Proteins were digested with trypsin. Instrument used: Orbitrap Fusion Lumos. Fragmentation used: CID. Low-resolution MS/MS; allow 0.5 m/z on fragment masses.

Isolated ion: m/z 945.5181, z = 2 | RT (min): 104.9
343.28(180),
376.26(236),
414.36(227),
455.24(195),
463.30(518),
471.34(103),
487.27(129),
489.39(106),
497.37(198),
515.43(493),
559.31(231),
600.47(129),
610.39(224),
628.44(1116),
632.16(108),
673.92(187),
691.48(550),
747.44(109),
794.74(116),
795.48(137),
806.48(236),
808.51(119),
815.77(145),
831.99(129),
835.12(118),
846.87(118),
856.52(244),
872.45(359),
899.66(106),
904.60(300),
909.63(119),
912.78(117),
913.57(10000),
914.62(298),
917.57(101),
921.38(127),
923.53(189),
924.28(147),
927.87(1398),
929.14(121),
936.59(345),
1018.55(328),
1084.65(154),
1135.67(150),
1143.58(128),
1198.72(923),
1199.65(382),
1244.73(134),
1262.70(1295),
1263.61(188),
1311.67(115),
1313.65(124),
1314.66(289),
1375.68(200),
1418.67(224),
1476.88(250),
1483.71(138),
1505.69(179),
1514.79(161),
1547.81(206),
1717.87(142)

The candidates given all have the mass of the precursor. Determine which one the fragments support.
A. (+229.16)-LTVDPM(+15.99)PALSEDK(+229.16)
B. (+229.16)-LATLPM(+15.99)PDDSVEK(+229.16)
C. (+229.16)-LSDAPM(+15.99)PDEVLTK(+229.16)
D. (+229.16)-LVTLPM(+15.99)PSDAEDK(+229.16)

Pick B, (+229.16)-LATLPM(+15.99)PDDSVEK(+229.16). The b and y ions that match come to 6 for A, 18 for B, 5 for C and 9 for D.

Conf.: 99%
Ions assigned: 1262.70 (y9), 628.44 (b4), 691.48 (y4), 515.43 (b3), 1199.65 (b9), 872.45 (b6), 936.59 (precursor-18(2+)), 1018.55 (y7), 904.60 (y6-17), 1476.88 (y11), 376.26 (y1), 806.48 (y5), 414.36 (b2), 610.39 (b4-18), 1547.81 (y12), 1263.61 (y9+i), 1514.79 (b12), 1084.65 (b8)